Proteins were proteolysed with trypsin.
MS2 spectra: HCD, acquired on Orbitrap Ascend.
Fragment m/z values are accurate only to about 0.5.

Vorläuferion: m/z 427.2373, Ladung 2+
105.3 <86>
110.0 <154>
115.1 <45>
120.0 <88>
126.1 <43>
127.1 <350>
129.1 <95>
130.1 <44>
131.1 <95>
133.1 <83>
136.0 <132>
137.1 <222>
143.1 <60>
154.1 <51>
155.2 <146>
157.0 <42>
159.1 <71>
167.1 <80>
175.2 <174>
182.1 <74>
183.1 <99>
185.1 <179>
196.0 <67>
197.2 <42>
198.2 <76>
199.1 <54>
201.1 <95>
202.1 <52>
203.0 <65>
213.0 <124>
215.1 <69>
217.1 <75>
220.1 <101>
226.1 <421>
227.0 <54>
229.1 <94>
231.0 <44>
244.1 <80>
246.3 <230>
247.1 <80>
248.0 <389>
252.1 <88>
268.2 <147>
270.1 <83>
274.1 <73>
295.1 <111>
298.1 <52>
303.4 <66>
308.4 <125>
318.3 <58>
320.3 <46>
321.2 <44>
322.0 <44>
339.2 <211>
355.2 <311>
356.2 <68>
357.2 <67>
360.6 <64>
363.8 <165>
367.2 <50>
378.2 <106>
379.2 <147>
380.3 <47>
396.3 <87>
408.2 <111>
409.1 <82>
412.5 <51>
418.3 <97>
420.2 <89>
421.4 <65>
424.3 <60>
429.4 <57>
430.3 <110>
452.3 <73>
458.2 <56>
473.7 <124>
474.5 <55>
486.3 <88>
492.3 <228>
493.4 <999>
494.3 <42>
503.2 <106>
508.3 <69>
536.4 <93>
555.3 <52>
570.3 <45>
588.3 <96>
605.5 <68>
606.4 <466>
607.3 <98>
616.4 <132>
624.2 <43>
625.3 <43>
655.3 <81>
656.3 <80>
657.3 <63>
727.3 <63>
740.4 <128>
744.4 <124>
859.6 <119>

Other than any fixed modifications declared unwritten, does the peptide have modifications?
Yes, record carbamidomethylation on C2 and a heavy SILAC label on K7.

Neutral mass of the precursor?
The neutral mass is 852.460 Da, from (m/z − 1.00728) × 2.

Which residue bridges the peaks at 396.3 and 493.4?
Measured gap 97.1 versus residue mass 97.1: a match to proline (P).

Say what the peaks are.
y1-H2O = 137.1 | y1 = 155.2 | a2 = 220.1 | b2 = 248.0 | y2 = 268.2 | y3 = 396.3 | precursor-H2O++ = 418.3 | b4 = 458.2 | y4 = 493.4 | y4 isotope = 494.3 | y5 = 606.4 | y5 isotope = 607.3

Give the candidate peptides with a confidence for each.
SC(cam)LPQIK(+8) [99%]

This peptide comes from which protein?
Copine-3 (CPNE3, O75131), residues 384 to 390.

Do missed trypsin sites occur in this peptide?
Zero missed sites.